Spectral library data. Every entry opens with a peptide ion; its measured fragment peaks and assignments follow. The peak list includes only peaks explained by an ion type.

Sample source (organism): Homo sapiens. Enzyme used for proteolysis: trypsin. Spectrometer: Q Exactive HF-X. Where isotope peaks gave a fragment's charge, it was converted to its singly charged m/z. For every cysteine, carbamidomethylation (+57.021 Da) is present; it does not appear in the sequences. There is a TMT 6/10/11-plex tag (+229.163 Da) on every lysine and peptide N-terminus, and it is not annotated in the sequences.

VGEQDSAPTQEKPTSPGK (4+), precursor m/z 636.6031
230.170 (rel. 100) "intact tag"
329.239 (rel. 31) "b1"
376.276 (rel. 54) "y1"
386.260 (rel. 30) "b2"
433.297 (rel. 29) "y2"
487.308 (rel. 16) "a3"
515.303 (rel. 40) "b3"
530.351 (rel. 17) "y3"
615.366 (rel. 16) "a4"
617.383 (rel. 14) "y4"
643.362 (rel. 21) "b4"
758.389 (rel. 38) "b5"
813.468 (rel. 25) "internal-PTQEK"
815.482 (rel. 62) "y6"
827.410 (rel. 31) "b6-H2O"
845.422 (rel. 38) "b6"
888.462 (rel. 20) "a7"
916.459 (rel. 29) "b7"
1172.741 (rel. 32) "y7"
1301.784 (rel. 23) "y8"
1429.845 (rel. 16) "y9"
1530.891 (rel. 24) "y10"
1627.943 (rel. 64) "y11"
Confidence in the match: confident

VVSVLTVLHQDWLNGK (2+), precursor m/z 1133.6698
110.071 (rel. 12) "immonium H"
230.170 (rel. 100) "intact tag"
251.150 (rel. 5) "internal-LH"
266.125 (rel. 6) "internal-HQ"
301.243 (rel. 38) "a1"
329.238 (rel. 73) "b1"
376.275 (rel. 20) "y1"
381.151 (rel. 7) "internal-HQD"
400.312 (rel. 8) "a2"
428.307 (rel. 43) "b2"
433.297 (rel. 27) "y2"
487.346 (rel. 5) "a3"
494.235 (rel. 3) "internal-LHQD"
497.328 (rel. 8) "b3-H2O"
515.339 (rel. 55) "b3"
530.312 (rel. 4) "y3-NH3"
547.340 (rel. 34) "y3"
586.412 (rel. 14) "a4"
596.396 (rel. 16) "b4-H2O"
614.407 (rel. 44) "b4"
660.424 (rel. 18) "y4"
727.492 (rel. 39) "b5"
810.528 (rel. 23) "b6-H2O"
828.539 (rel. 38) "b6"
829.478 (rel. 3) "y5-NH3"
846.503 (rel. 39) "y5"
899.613 (rel. 3) "a7"
909.597 (rel. 31) "b7-H2O"
927.607 (rel. 16) "b7"
961.530 (rel. 19) "y6"
1040.692 (rel. 24) "b8"
1072.564 (rel. 9) "y7-NH3"
1089.589 (rel. 20) "y7"
1177.750 (rel. 7) "b9"
1209.625 (rel. 4) "y8-NH3"
1226.647 (rel. 33) "y8"
1305.808 (rel. 5) "b10"
1322.710 (rel. 4) "y9-NH3"
1339.731 (rel. 21) "y9"
1420.837 (rel. 20) "b11"
1438.800 (rel. 7) "y10"
1539.847 (rel. 12) "y11"
1578.921 (rel. 4) "a12"
1606.916 (rel. 4) "b12"
1652.932 (rel. 12) "y12"
1720.000 (rel. 3) "b13"
1839.032 (rel. 6) "y14"
1938.101 (rel. 5) "y15"
2266.334 (rel. 48) "parent"
Confidence in the match: confident

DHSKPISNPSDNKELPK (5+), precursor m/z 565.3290
102.055 (rel. 9) "immonium E"
110.071 (rel. 15) "immonium H"
230.170 (rel. 66) "intact tag"
237.168 (rel. 14) "y2^2"
345.197 (rel. 9) "b1"
376.275 (rel. 21) "y1"
473.328 (rel. 87) "y2"
482.256 (rel. 8) "b2"
898.550 (rel. 16) "a4"
926.546 (rel. 100) "b4"
1023.599 (rel. 13) "b5"
1108.688 (rel. 23) "a6"
1136.683 (rel. 25) "b6"
1186.756 (rel. 20) "y6"
1205.704 (rel. 20) "b7-H2O"
1223.717 (rel. 8) "b7"
1301.783 (rel. 26) "y7"
1309.765 (rel. 9) "a8"
1319.738 (rel. 11) "b8-H2O"
1337.757 (rel. 75) "b8"
1388.815 (rel. 13) "y8"
1485.868 (rel. 25) "y9"
2237.217 (rel. 10) "b14"
Confidence in the match: confident

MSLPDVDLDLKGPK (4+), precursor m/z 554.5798
185.092 (rel. 7) "internal-PD-CO"
201.123 (rel. 14) "internal-SL"
213.087 (rel. 34) "internal-PD"
215.103 (rel. 5) "internal-DV"
229.118 (rel. 7) "internal-DL"
230.170 (rel. 65) "intact tag"
237.168 (rel. 8) "y2^2"
312.155 (rel. 5) "internal-PDV"
333.216 (rel. 5) "a1"
344.145 (rel. 6) "internal-DLD"
361.211 (rel. 19) "b1"
376.276 (rel. 25) "y1"
420.248 (rel. 8) "a2"
427.182 (rel. 21) "internal-PDVD"
430.232 (rel. 7) "b2-H2O"
448.243 (rel. 63) "b2"
471.349 (rel. 7) "internal-LK"
473.328 (rel. 26) "y2"
530.350 (rel. 50) "y3"
533.332 (rel. 28) "a3"
543.317 (rel. 10) "b3-H2O"
561.327 (rel. 99) "b3"
586.377 (rel. 14) "internal-DLK"
658.380 (rel. 3) "b4"
699.461 (rel. 3) "internal-LDLK"
773.407 (rel. 100) "b5"
872.474 (rel. 6) "b6"
887.608 (rel. 51) "y4"
987.503 (rel. 34) "b7"
1000.692 (rel. 76) "y5"
1097.708 (rel. 3) "y6-H2O"
1115.719 (rel. 85) "y6"
1215.614 (rel. 3) "b9"
1228.804 (rel. 49) "y7"
1325.817 (rel. 6) "y8-H2O"
1343.830 (rel. 62) "y8"
1442.900 (rel. 12) "y9"
1557.926 (rel. 12) "y10"
Confidence in the match: confident